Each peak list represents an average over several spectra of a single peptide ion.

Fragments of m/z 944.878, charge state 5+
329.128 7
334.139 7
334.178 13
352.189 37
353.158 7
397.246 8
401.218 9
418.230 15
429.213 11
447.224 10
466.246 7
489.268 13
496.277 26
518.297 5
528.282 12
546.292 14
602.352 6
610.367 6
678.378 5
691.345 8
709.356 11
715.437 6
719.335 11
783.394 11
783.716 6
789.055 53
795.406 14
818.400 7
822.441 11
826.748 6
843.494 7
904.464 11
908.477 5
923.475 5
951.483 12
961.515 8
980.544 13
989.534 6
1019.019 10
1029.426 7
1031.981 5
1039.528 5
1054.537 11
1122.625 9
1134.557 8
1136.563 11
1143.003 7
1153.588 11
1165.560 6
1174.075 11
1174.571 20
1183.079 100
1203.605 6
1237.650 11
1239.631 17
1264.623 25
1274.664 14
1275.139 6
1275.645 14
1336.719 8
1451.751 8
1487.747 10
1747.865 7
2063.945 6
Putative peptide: EFGLVYLEGQQPWSLPVDIALPC(+57.02)ATQNELDVDAAHQLIAN(+0.98)GVK 0.99
Modified residues: carbamidomethylation on C23 and deamidation on N40 | Elemental formula: C212H327N53O67S | Cleavages seen: 25 of 42 | Protein match: NADP-specific glutamate dehydrogenase (gdhA, P00370) | Position in protein: 299-341 | Protein's organism: Escherichia coli | Order not shown by the fragments: E1-G3, G9-Q10, P12-L15, P16-I19, T25-Q26, N27-L29, A33-H35, N40-K43
Labelled peaks:
| m/z | ion |
|---|---|
| 329.128 | internal PC(+57.02)A |
| 334.139 | b3 |
| 397.246 | internal SLPV |
| 418.230 | y4 |
| 429.213 | b4-H2O |
| 447.224 | b4 |
| 489.268 | y5 |
| 496.277 | internal PVDIA |
| 518.297 | a5 |
| 528.282 | b5-H2O |
| 546.292 | b5 |
| 602.352 | y6 |
| 691.345 | b6-H2O |
| 709.356 | b6 |
| 715.437 | y7 |
| 789.055 | y22(3+) |
| 822.441 | b7 |
| 826.748 | y23(3+) |
| 843.494 | y8 |
| 904.464 | y17(2+) |
| 923.475 | a8 |
| 951.483 | b8 |
| 1019.019 | y19(2+) |
| 1054.537 | y20(2+) |
| 1122.625 | y11 |
| 1134.557 | y21(2+) |
| 1136.563 | b10 |
| 1174.075 | y22-H2O(2+) |
| 1174.571 | y22-NH3(2+) |
| 1183.079 | y22(2+) |
| 1237.650 | y12 |
| 1239.631 | y23(2+) |
| 1264.623 | b11 |
| 1275.139 | y24(2+) |
| 1275.645 | y24(2+) 13C |
| 1336.719 | y13 |
| 1451.751 | y14 |
| 1747.865 | b15 |

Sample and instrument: Biological source: Escherichia coli. Fragmentation type: HCD.